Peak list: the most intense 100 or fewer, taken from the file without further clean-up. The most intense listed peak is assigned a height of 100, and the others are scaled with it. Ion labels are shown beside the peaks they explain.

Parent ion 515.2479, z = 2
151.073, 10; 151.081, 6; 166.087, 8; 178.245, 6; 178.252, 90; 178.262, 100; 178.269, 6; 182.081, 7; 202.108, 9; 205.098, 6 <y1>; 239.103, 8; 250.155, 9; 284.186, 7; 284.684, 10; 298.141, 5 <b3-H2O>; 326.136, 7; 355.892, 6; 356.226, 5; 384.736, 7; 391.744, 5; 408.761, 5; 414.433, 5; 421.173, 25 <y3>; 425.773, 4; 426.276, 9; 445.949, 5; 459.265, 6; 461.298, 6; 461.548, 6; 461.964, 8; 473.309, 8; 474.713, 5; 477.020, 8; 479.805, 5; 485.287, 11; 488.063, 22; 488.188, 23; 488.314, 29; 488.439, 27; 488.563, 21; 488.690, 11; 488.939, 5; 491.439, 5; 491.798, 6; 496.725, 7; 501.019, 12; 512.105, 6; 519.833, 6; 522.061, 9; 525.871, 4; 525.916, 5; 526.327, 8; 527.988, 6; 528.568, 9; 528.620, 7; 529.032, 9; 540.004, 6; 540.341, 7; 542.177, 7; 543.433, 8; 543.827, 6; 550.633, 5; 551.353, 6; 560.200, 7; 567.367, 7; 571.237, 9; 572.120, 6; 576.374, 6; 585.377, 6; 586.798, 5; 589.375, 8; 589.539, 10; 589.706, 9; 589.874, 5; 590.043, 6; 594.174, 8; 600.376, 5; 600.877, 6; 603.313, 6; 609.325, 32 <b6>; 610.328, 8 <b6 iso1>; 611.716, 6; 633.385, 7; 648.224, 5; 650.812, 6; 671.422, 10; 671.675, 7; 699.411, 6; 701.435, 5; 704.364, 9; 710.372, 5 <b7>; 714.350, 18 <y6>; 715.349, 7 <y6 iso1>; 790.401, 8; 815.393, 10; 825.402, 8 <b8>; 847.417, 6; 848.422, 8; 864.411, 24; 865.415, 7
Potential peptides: {"ESVPPVTDW": "90%"}
Formula: C47H68N10O16; Mass error: -0.2 ppm; Matched intensity: 11%; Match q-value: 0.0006; Source protein: Basigin (BSG, P35613); Residues: 245-253; Taxon: Homo sapiens; Precursor neutral mass: 1028.481 Da; Stretches of unproven order: E1-V3, P4-V6

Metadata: Taxon: Homo sapiens. Sample details: material: brain tumor tissue; clinical group: medulloblastoma; extract: HLA class I immunoprecipitation (W6/32). The peptides were measured without protease digestion. The fragmentation method was CID, and the measurements were made on Orbitrap Fusion Lumos.